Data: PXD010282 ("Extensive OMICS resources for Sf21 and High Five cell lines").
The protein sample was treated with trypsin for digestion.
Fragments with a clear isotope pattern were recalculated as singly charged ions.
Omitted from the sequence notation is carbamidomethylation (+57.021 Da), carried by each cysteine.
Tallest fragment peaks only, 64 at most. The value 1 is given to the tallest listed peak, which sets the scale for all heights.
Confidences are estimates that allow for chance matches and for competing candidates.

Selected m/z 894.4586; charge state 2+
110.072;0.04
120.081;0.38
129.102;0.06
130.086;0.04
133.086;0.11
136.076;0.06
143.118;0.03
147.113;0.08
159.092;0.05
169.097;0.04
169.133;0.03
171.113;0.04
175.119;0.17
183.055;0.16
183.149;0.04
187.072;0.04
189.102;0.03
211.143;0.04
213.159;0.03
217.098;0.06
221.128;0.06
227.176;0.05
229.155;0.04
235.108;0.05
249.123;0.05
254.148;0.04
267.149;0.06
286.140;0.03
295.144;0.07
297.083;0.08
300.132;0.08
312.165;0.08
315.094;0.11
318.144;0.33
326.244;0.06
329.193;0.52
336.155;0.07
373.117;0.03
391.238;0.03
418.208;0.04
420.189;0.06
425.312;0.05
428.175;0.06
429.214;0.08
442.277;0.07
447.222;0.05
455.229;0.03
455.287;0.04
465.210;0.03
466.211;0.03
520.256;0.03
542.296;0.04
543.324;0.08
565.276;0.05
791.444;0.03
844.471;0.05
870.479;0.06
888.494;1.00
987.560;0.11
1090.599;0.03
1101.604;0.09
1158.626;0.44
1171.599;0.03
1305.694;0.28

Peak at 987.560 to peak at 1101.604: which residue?
gap=114.044; residue=asparagine (N); residue mass=114.043

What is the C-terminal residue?
Arginine, symbol R.

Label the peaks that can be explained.
imm F = 120.081 | y1 = 175.119 | IP-CO internal = 183.149 | IP internal = 211.143 | b2-H2O = 217.098 | TF-CO internal = 221.128 | b2 = 235.108 | TF internal = 249.123 | FF-CO internal = 267.149 | FF internal = 295.144 | y3-NH3 = 312.165 | b3-H2O = 318.144 | y3 = 329.193 | b3 = 336.155 | FGNV internal = 418.208 | y4 = 442.277 | PTFT internal = 447.222 | b4-H2O = 465.210 | FFGN internal = 466.211 | y10-H2O 2+ = 542.296 | y5 = 543.324 | y7 = 791.444 | y8-H2O = 870.479 | y8 = 888.494 | y9 = 987.560 | y10 = 1101.604 | y11 = 1158.626 | y12 = 1305.694

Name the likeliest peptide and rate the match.
FSTFFGNVPTFTIPGR, 99%

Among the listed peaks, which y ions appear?
y1, y3, y4, y5, y7, y8, y9, y10, y11 and y12.

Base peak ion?
The ion observed at m/z 888.494 is y8. It represents the last 8 residues (PTFTIPGR), charge 1+.